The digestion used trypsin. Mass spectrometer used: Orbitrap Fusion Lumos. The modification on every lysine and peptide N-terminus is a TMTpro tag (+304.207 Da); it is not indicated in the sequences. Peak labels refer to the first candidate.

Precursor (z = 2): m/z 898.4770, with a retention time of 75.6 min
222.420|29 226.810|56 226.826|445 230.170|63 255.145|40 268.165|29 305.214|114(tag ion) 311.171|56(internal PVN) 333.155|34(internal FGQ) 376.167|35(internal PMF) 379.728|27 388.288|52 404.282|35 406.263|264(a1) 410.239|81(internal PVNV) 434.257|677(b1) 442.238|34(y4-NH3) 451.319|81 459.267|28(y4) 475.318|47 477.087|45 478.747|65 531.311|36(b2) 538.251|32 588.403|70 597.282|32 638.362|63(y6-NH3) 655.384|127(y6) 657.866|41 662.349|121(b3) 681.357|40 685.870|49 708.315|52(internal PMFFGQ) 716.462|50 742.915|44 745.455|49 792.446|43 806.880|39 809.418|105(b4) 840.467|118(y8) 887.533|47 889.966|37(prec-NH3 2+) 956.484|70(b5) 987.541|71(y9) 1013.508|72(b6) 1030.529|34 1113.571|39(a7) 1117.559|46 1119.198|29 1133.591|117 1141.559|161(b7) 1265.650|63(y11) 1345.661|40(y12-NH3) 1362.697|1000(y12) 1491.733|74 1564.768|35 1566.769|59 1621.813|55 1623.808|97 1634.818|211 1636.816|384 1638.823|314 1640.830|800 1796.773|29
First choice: EPMFFGQPVNVAR
Match probability: 0.99
Runners-up: none
Modified residues: only the fixed ones | Calculated monoisotopic mass: 1794.9412 Da | Error: -1.0 ppm | Share of listed intensity explained: 48% | Bond coverage: 8 of 12